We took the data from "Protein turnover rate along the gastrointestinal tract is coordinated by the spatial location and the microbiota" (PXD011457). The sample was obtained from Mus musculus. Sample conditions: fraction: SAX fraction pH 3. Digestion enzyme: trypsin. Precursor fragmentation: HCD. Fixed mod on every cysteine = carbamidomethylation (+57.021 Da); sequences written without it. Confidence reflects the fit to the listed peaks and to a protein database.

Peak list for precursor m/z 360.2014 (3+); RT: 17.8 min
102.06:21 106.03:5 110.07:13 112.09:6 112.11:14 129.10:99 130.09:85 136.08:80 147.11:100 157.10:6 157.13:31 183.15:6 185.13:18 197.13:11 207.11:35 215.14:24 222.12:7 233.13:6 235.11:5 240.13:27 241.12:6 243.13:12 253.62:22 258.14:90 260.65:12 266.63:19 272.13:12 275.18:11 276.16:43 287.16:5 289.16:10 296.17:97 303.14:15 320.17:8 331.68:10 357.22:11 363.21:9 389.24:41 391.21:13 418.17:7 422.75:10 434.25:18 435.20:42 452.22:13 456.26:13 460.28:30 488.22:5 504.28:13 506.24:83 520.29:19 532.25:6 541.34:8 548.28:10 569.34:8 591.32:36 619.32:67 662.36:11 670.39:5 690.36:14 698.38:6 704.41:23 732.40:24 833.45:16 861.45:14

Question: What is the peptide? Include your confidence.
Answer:
* AYRDLALEK (confidence 0.99)

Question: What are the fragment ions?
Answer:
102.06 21 Imm-E
106.03 5 ?
110.07 13 ?
112.09 6 Imm-R-NH3
112.11 14 ?
129.10 99 y1-H2O+
130.09 85 y1-NH3+
136.08 80 Imm-Y
147.11 100 y1+
157.10 6 ?
157.13 31 int LA-CO
183.15 6 ?
185.13 18 int LA
197.13 11 ?
207.11 35 a2+
215.14 24 int LE-CO
222.12 7 ?
233.13 6 ?
235.11 5 b2+
240.13 27 ?
241.12 6 ?
243.13 12 int LE
253.62 22 b4++
258.14 90 y2-H2O+
260.65 12 ?
266.63 19 ?
272.13 12 int RD
275.18 11 ?
276.16 43 y2+
287.16 5 ?
289.16 10 ?
296.17 97 ?
303.14 15 ?
320.17 8 int YR
331.68 10 ?
357.22 11 ?
363.21 9 a3+
389.24 41 y3+
391.21 13 b3+
418.17 7 ?
422.75 10 y7++
434.25 18 ?
435.20 42 int YRD
452.22 13 ?
456.26 13 int RDLA
460.28 30 y4+
488.22 5 b4-H2O+
504.28 13 y8++
506.24 83 b4+
520.29 19 ?
532.25 6 ?
541.34 8 ?
548.28 10 int YRDL
569.34 8 ?
591.32 36 a5+
619.32 67 b5+
662.36 11 a6+
670.39 5 ?
690.36 14 b6+
698.38 6 ?
704.41 23 ?
732.40 24 ?
833.45 16 ?
861.45 14 ?

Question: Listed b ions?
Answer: b2, b3, b4, b5 and b6.

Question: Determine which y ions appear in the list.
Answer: y1, y2, y3, y4, y7 and y8.

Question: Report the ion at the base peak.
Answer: Identity of m/z 147.11: y1+ - the last residue (K), charge 1+.

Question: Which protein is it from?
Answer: Sphingosine-1-phosphate lyase 1 (Sgpl1, Q8R0X7), residues 220 to 228.